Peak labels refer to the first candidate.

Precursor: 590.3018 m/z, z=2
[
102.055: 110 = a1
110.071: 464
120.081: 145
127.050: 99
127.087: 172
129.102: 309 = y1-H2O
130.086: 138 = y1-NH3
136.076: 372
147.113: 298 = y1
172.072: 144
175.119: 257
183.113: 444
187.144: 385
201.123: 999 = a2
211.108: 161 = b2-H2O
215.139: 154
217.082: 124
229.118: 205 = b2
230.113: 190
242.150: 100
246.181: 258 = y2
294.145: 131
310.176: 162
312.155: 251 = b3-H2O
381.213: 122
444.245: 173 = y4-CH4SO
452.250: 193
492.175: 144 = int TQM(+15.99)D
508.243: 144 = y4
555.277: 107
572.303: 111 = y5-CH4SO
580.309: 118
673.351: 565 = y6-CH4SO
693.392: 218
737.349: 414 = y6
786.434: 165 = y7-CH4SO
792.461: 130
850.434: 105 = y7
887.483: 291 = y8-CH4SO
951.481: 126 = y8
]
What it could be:
- EVTLTQM(+15.99)DVK 99%
Modified residues: oxidation on M7 | Error: +3.2 ppm | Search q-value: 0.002 | Protein match: Peptidase S1 domain-containing protein (O3P69_014856, A0AAW0TZH5) | Location: 527-536 | Taxon: Scylla paramamosain | Measured neutral mass: 1178.589 Da | Residues the ladder does not order: E1-V2, T5-Q6, M7-D8

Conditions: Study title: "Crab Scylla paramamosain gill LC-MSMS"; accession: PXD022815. Organism of origin: Scylla paramamosain. Protease for the digest: trypsin. Acquired on Orbitrap Fusion Lumos with HCD.